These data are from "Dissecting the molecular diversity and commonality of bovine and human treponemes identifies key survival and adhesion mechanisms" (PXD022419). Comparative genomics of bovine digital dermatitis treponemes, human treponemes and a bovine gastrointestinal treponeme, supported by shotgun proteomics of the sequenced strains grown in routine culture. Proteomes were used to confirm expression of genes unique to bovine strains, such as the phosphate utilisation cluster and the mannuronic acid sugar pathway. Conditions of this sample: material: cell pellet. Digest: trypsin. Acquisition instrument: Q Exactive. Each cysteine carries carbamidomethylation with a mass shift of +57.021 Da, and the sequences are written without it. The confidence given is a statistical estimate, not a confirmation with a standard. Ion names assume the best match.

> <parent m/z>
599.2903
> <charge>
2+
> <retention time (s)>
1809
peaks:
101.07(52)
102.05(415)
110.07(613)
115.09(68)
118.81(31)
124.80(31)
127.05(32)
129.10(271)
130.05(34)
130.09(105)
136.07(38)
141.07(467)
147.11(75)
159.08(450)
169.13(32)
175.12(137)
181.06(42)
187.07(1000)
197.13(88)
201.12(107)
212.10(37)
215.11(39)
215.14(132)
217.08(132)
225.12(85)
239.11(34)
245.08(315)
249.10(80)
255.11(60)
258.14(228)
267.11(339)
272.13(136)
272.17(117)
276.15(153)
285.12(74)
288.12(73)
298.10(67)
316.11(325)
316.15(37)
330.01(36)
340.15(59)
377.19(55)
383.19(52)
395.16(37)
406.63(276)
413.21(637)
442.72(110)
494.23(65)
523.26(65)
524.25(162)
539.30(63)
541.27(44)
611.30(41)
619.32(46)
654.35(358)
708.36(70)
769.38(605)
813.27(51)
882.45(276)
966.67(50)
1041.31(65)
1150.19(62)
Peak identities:
mz,ion
147.11,y1 +K
276.15,y2 +E
413.21,y3 +H
541.27,y4 +Q
654.35,y5 +L
769.38,y6 +D
882.45,y7 +L
187.07,b2 +AD
316.11,b3 +E
129.10,y1-H2O
130.09,y1-NH3
258.14,y2-H2O
523.26,y4-H2O
524.25,y4-NH3
298.10,b3-H2O
159.08,a2
288.12,a3
217.08,internal DE-CO
239.11,internal HE-CO
245.08,internal DE
249.10,internal HE-H2O
267.11,internal HE
395.16,internal QHE
494.23,internal DLQH
101.07,immonium Q
102.05,immonium E
110.07,immonium H
Top hit: ADELDLQHEK, probability 0.99
Modified residues: none
Chemical formula: C50H80N14O20
Calculated mass: 1196.5673 Da
Precursor error: -1.1 ppm
Neutral mass: 1196.566 Da